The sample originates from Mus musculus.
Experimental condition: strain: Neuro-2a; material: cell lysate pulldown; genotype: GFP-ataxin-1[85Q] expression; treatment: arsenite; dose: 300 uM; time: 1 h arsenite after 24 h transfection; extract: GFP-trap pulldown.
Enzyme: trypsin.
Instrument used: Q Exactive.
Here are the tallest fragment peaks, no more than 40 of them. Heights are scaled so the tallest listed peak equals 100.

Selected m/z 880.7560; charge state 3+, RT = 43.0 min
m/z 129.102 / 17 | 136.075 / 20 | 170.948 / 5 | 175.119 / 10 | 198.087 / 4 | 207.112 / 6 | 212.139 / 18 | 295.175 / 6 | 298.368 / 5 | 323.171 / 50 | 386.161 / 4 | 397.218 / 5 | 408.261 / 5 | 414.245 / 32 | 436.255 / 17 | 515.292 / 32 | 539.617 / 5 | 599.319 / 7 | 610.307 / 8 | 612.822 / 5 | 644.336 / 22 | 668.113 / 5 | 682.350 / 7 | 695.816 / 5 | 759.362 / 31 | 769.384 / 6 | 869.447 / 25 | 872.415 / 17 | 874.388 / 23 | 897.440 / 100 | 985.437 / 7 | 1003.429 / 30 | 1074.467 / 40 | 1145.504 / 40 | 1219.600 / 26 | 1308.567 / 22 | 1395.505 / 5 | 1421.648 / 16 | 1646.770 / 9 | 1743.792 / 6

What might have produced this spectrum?
IRGPEESQPPQLYAAEDDETPAAR
Estimated confidence: high

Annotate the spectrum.
- immonium Y, 136.075
- y1, 175.119
- int(QPP), 323.171
- y4-NH3, 397.218
- y4, 414.245
- int(PPQL), 436.255
- y5, 515.292
- int(PPQLY), 599.319
- b11²⁺, 610.307
- y6, 644.336
- b6, 682.350
- y7, 759.362
- b7, 769.384
- a8, 869.447
- y16²⁺, 872.415
- y8, 874.388
- b8, 897.440
- y9, 1003.429
- y10, 1074.467
- y11, 1145.504
- b11, 1219.600
- y12, 1308.567
- y13, 1421.648
- y15, 1646.770

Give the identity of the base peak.
m/z 897.440 is b8: the first 8 residues (IRGPEESQ), charge 1+.

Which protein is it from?
Exosome complex component MTR3 (Exosc6, Q8BTW3), residues 8 to 31.

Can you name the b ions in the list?
b6, b7, b8 and b11.

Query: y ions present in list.
y1, y4, y5, y6, y7, y8, y9, y10, y11, y12, y13, y15 and y16.